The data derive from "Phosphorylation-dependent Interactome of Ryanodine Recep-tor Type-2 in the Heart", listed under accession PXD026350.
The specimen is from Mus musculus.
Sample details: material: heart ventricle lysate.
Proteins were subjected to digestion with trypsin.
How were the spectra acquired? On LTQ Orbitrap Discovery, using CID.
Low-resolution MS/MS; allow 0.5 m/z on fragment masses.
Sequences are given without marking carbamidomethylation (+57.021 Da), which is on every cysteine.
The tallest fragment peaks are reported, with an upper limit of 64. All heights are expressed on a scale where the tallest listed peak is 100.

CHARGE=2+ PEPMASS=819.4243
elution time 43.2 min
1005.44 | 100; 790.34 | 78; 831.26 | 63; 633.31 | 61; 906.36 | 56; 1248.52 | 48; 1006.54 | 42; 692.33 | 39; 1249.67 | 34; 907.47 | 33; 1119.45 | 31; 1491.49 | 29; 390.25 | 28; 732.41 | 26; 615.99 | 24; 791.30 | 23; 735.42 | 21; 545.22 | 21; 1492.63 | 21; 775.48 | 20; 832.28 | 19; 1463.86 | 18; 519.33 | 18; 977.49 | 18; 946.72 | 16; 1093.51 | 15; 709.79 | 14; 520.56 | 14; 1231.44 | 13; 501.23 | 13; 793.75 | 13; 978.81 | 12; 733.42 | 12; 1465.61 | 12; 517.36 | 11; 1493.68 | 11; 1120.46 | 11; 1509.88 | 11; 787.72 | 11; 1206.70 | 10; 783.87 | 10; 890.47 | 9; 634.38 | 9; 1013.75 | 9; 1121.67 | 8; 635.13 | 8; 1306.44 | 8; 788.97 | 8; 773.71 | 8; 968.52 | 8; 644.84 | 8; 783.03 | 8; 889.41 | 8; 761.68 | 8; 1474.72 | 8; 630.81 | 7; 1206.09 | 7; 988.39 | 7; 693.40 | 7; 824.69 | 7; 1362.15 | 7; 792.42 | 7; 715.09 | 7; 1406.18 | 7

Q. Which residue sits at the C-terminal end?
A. Lysine, i.e. K.

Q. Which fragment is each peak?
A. [(390.25, "y4"), (519.33, "y5"), (633.31, "y6"), (732.41, "y7"), (831.26, "y8"), (1093.51, "y10"), (1206.70, "y11"), (545.22, "b4"), (692.33, "b5"), (906.36, "b7"), (1005.44, "b8"), (1119.45, "b9"), (1248.52, "b10"), (1491.49, "b13"), (501.23, "y5-H2O"), (715.09, "y7-NH3"), (790.34, "b6-NH3"), (889.41, "b7-NH3"), (988.39, "b8-NH3"), (1231.44, "b10-NH3"), (1474.72, "b13-NH3"), (517.36, "a4"), (977.49, "a8"), (634.38, "y6 iso1"), (693.40, "b5 iso1"), (733.42, "y7 iso1"), (791.30, "b6-NH3 iso1"), (832.28, "y8 iso1"), (907.47, "b7 iso1"), (1006.54, "b8 iso1"), (1120.46, "b9 iso1"), (1249.67, "b10 iso1"), (1492.63, "b13 iso1")]

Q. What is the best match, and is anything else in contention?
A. RQFIFDVVNEGGEK (99%)